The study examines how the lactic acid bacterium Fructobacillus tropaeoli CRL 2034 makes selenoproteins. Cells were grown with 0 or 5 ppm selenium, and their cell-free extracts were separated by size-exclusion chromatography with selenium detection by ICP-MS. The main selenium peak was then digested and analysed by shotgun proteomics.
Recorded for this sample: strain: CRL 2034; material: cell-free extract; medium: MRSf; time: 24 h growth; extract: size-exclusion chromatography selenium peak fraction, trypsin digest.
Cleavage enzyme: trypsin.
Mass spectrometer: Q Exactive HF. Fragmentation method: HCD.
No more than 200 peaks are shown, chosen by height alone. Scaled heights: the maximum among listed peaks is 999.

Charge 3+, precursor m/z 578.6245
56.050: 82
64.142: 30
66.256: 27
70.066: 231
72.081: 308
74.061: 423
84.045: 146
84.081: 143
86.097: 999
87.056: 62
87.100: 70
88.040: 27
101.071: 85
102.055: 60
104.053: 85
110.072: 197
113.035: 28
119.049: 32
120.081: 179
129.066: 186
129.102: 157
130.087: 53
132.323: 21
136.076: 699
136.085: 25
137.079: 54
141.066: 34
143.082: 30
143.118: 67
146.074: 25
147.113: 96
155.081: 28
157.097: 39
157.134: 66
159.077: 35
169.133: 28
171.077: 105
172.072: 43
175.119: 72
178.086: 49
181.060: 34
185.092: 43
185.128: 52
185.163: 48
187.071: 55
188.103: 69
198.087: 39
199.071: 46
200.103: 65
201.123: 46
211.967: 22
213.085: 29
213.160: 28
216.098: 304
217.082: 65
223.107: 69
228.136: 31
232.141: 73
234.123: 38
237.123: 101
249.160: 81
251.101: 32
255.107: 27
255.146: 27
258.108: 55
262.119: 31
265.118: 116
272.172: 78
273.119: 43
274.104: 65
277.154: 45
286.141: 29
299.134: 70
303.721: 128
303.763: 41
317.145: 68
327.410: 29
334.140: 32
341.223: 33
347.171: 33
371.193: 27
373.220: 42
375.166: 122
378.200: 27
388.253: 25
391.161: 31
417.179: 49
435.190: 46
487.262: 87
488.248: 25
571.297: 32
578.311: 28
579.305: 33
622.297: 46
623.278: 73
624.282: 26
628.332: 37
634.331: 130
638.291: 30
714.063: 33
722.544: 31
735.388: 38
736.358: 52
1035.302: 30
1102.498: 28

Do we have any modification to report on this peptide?
None to report.

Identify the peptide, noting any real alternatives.
TNTYIAGELHFNTPR [0.99]

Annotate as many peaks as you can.
175.119 is y1+, 272.172 is y2+, 373.220 is y3+, 487.262 is y4+, 634.331 is y5+, 571.297 is y10++, 216.098 is b2+, 317.145 is b3+, 255.146 is y2-NH3+, 198.087 is b2-H2O+, 199.071 is b2-NH3+, 299.134 is b3-H2O+, 74.061 is a1+, 188.103 is a2+, 101.071 is internal AG-CO, 129.066 is internal AG, 157.134 is internal IA-CO, 159.077 is internal GE-CO, 185.128 is internal IA, 187.071 is internal GE, 234.123 is internal FN-CO, 237.123 is internal TY-CO, 249.160 is internal YI-CO, 258.108 is internal AGE, 262.119 is internal FN, 265.118 is internal TY, 277.154 is internal YI, 371.193 is internal IAGE, 378.200 is internal TYI, 70.066 is Imm-P, 84.045 is Imm-E-H2O, 86.097 is Imm-L/I, 87.056 is Imm-N, 102.055 is Imm-E, 110.072 is Imm-H, 120.081 is Imm-F, 136.076 is Imm-Y, 87.100 is Imm-L/I iso1, 137.079 is Imm-Y iso1